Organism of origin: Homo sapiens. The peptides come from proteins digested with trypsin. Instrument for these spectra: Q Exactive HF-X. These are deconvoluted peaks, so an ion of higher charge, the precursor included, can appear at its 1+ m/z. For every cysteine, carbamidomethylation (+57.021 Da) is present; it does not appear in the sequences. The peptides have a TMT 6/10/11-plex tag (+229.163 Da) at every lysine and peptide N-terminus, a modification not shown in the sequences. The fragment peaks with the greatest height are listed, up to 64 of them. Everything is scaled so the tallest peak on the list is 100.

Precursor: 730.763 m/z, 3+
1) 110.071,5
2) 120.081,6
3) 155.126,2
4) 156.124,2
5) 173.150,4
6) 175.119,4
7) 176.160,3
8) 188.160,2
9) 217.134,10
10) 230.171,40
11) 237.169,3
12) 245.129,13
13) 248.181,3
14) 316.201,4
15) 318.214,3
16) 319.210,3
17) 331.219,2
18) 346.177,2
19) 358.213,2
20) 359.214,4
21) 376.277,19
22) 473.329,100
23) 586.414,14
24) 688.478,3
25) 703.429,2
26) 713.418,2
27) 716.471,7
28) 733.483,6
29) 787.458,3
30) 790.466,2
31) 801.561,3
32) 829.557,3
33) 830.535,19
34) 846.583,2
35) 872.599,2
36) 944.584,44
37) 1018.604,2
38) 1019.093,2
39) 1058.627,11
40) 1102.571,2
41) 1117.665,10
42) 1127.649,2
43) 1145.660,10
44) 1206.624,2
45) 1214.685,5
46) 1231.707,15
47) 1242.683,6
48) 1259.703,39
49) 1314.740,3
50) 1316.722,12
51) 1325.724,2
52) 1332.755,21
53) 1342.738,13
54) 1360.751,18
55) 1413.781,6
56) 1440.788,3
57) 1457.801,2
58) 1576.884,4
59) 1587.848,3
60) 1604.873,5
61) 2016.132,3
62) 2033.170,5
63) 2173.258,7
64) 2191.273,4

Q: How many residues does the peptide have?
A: Number of residues: 13.

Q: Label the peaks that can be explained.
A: 120.081: imm. F | 217.134: int. PF-CO | 230.171: cleaved tag | 237.169: y2++ | 245.129: int. PF | 331.219: a1 | 346.177: int. TPF | 358.213: int. PFL | 359.214: b1 | 376.277: y1 | 473.329: y2 | 586.414: y3 | 688.478: a2 | 716.471: b2 | 733.483: y4 | 801.561: a3 | 829.557: b3 | 830.535: y5 | 944.584: b4 | 1058.627: b5 | 1117.665: a6 | 1127.649: b6-H2O | 1145.660: b6 | 1231.707: a7 | 1242.683: b7-NH3 | 1259.703: b7 | 1332.755: a8 | 1342.738: b8-H2O | 1360.751: b8 | 1440.788: b9-NH3 | 1457.801: b9 | 1576.884: a10 | 1587.848: b10-NH3 | 1604.873: b10

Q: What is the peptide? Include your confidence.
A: EKIDNSNTPFLPK
Chance of being right: 0.99

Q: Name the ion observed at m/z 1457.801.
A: The identity of the m/z 1457.801 peak is b9: the first 9 residues (EKIDNSNTP), charge 1+.

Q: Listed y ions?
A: y1, y2, y3, y4 and y5.

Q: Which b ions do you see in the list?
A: b1, b2, b3, b4, b5, b6, b7, b8, b9 and b10.

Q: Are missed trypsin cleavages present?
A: 1 found, after K2.